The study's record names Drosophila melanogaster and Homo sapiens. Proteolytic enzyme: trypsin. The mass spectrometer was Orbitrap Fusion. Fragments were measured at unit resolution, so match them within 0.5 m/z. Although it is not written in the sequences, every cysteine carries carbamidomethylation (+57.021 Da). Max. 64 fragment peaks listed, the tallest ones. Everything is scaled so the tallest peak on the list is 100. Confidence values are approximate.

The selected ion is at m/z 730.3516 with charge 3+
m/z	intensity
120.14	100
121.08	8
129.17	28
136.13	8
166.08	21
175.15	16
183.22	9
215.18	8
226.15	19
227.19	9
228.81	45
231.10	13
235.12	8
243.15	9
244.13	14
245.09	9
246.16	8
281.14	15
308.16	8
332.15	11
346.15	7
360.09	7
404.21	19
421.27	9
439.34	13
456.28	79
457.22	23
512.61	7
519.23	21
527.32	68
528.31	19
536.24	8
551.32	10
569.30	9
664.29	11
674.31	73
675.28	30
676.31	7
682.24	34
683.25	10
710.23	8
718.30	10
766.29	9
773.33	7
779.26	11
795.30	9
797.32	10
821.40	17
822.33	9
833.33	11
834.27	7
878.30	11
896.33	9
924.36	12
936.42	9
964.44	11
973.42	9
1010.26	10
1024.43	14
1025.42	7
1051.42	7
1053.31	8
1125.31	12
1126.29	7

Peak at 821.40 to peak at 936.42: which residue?
The gap is 115.02, which matches aspartate (D), residue mass 115.03.

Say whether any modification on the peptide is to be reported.
No reportable modification.

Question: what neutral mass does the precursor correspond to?
That works out to 2188.033 Da: (m/z − 1.00728) × 3.

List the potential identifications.
DKPPIIDDDEDDFFAPIAR
How sure: almost certain

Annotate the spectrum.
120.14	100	immonium F
121.08	8	?
129.17	28	?
136.13	8	?
166.08	21	?
175.15	16	y1
183.22	9	?
215.18	8	?
226.15	19	b2-18
227.19	9	?
228.81	45	y4^2
231.10	13	?
235.12	8	?
243.15	9	?
244.13	14	b2
245.09	9	?
246.16	8	y2
281.14	15	?
308.16	8	?
332.15	11	?
346.15	7	?
360.09	7	?
404.21	19	?
421.27	9	?
439.34	13	?
456.28	79	y4
457.22	23	y4 13C
512.61	7	?
519.23	21	?
527.32	68	y5
528.31	19	y5 13C
536.24	8	?
551.32	10	b5
569.30	9	?
664.29	11	b6
674.31	73	y6
675.28	30	y6 13C
676.31	7	?
682.24	34	?
683.25	10	?
710.23	8	?
718.30	10	?
766.29	9	?
773.33	7	?
779.26	11	?
795.30	9	?
797.32	10	?
821.40	17	y7
822.33	9	y7 13C
833.33	11	?
834.27	7	?
878.30	11	?
896.33	9	?
924.36	12	?
936.42	9	y8
964.44	11	?
973.42	9	y17^2
1010.26	10	?
1024.43	14	?
1025.42	7	?
1051.42	7	y9
1053.31	8	?
1125.31	12	?
1126.29	7	?

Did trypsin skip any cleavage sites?
Missed cleavages: none.

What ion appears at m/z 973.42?
The peak at m/z 973.42 is assigned to y17^2, which represents the last 17 residues (PPIIDDDEDDFFAPIAR), charge 2+.